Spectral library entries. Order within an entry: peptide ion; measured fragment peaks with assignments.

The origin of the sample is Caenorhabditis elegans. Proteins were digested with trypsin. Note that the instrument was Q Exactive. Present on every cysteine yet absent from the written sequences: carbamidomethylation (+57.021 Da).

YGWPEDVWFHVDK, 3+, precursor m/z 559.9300
120.081 [16] imm(F)
129.102 [12] y1-H2O
132.081 [10]
134.993 [10]
136.076 [42] imm(Y)
159.092 [100] imm(W)
187.108 [14]
199.107 [14] int PE-CO
210.026 [22]
227.102 [10] int PE
234.991 [37]
244.107 [11] int GW
262.140 [11] y2
281.136 [3]
342.130 [24] int PED
361.207 [5] y3
384.204 [3] int FHV
441.195 [4] int PEDV
448.229 [5]
498.265 [15] y4
541.788 [5]
553.310 [13]
597.824 [5]
627.295 [4] y10-H2O^2
636.306 [25] y10^2
645.333 [12] y5
688.139 [3]
690.876 [21]
716.424 [3]
746.457 [4]
768.446 [3]
778.455 [5]
831.414 [15] y6
909.517 [3]
1045.509 [10] y8
1046.507 [12] y8 M+1
1174.567 [5]
1272.614 [5]
1343.836 [4]
1555.846 [3]
Probability correct: 0.99

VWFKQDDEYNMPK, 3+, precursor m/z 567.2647
120.081 [49] imm(F)
127.087 [67]
129.102 [100] y1-H2O
136.076 [34] imm(Y)
159.091 [22] imm(W)
185.165 [23]
187.087 [29]
201.123 [31]
210.025 [25]
226.154 [11] y2-H2O
244.165 [76] y2
249.159 [24]
258.160 [50] a2
276.170 [23] int FK
286.154 [32] b2
306.158 [17]
348.154 [13]
358.176 [10] y3-NH3
375.205 [11] y3
404.228 [14] int FKQ
434.218 [16]
469.736 [6]
489.248 [14] y4
634.281 [39] y10^2
640.345 [18]
652.313 [16] y5
707.820 [37] y11^2
757.407 [16]
781.354 [15] y6
800.856 [17] y12^2
801.361 [18] y12^2 M+1
803.405 [22]
856.483 [27]
867.426 [41]
896.380 [6] y7
938.472 [24]
1009.505 [11]
1011.400 [22] y8
1122.441 [24] y9-NH3
1139.464 [41] y9
Probability correct: 0.99

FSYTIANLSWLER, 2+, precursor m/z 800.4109
120.081 [22] imm(F)
136.076 [44] imm(Y)
173.129 [9]
175.118 [16] y1
207.113 [12] a2
210.025 [22]
235.107 [15] b2
265.118 [11] int YT
304.162 [4] y2
334.138 [11] int SYT-H2O
352.150 [4] int SYT
380.160 [15] b3-H2O
398.168 [3] b3
401.058 [42]
417.242 [11] y3
447.224 [4]
481.209 [27] b4-H2O
499.219 [10] b4
549.270 [4]
576.280 [3]
594.289 [4] b5-H2O
603.323 [11] y4
628.402 [5]
662.342 [3]
690.352 [45] y5
803.438 [16] y6
842.536 [20]
917.477 [38] y7
955.613 [4]
971.489 [10] y8-NH3
988.520 [100] y8
1000.555 [24]
1011.504 [3]
1022.522 [3]
1101.604 [33] y9
1115.123 [3]
1202.644 [27] y10
Probability correct: 0.99

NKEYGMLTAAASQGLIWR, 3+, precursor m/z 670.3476
159.092 [13] imm(W)
175.119 [24] y1
185.165 [26]
199.144 [32]
210.025 [19]
213.160 [43]
228.134 [23]
242.150 [12]
298.212 [13]
299.139 [16]
312.227 [56]
326.245 [12]
341.218 [21]
361.198 [41] y2
383.303 [14]
411.295 [19]
441.272 [14]
460.220 [28] b8-H2O^2
472.287 [15]
474.283 [35] y3
495.740 [21] b9-H2O^2
587.367 [14] y4
592.300 [17]
644.388 [100] y5
680.340 [13]
723.312 [40] b6
755.420 [15] y6-NH3
772.446 [38] y6
786.454 [14]
787.430 [47]
792.837 [19]
836.411 [16]
859.477 [86] y7
900.512 [40]
919.430 [21] b8-H2O
930.513 [62] y8
1001.554 [39] y9
1008.479 [15] b9
1072.594 [23] y10
1173.649 [14] y11
Probability correct: 0.99